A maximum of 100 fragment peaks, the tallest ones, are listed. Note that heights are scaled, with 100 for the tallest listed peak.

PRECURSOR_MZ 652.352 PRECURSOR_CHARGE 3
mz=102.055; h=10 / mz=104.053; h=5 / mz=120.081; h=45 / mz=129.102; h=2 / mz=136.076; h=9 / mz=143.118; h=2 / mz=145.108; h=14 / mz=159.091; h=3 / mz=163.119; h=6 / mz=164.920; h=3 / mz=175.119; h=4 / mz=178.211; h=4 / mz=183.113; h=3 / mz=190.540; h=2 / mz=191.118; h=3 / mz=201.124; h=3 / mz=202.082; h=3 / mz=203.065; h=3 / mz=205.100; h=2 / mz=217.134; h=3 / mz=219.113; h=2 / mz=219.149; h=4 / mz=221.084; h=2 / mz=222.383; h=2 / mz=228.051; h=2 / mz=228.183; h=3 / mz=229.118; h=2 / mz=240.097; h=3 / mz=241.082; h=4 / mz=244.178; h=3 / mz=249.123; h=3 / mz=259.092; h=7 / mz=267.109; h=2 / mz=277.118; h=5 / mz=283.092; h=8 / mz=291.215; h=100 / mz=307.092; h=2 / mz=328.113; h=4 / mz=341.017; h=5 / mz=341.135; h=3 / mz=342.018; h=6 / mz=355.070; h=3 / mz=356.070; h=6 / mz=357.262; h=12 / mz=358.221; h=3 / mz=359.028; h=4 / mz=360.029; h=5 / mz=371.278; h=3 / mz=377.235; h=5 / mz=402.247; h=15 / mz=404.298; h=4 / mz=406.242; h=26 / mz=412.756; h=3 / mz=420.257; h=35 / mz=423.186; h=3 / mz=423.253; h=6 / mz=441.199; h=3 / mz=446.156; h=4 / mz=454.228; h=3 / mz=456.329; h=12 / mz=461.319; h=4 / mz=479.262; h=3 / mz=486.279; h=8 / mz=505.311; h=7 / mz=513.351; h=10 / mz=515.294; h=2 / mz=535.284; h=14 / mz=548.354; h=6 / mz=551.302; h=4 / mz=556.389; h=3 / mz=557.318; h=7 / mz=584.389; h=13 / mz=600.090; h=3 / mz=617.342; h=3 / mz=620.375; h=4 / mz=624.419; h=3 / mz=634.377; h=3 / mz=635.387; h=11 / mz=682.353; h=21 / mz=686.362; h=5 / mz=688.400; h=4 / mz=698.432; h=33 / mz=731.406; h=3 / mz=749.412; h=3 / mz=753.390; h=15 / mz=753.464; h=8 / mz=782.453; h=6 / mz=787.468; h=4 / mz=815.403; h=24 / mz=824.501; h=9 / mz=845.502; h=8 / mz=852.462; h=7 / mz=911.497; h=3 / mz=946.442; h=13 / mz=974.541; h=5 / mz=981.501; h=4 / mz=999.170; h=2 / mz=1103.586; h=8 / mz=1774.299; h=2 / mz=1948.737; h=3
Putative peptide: [iTRAQ4plex]-VLVGANFEEVAFDEK[iTRAQ4plex]
Confidence in the match: 99%
Formula: C84[13C]6H139N19[15N]2O27
Share of listed intensity explained: 55%
Bonds covered: 14 of 14
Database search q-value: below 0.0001
From protein: Protein disulfide-isomerase (P4hb, P09103)
Protein positions: 373-387
Taxon: Mus musculus
Marked peaks:
102.06: imm. E
120.08: imm. F
145.11: cleaved tag
191.12: internal AF-CO
201.12: internal EV-CO
219.11: internal AF
229.12: internal EV
241.08: internal EE-H2O
244.18: b1
249.12: internal FE-CO
259.09: internal EE
277.12: internal FE
291.22: y1
357.26: b2
402.25: y2-H2O
420.26: y2
456.33: b3
513.35: b4
535.28: y3
584.39: b5
682.35: y4
698.43: b6
753.39: y5
845.50: b7
852.46: y6
974.54: b8
981.50: y7
1103.59: b9

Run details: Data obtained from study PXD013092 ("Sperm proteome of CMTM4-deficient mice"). Origin (species): Mus musculus. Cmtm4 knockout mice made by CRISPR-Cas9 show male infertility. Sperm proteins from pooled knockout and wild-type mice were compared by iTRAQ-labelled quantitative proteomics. Recorded for this sample: material: sperm; itraq mix: Cmtm4 knockout and wild type. The digest was prepared with trypsin. Spectra from Q Exactive.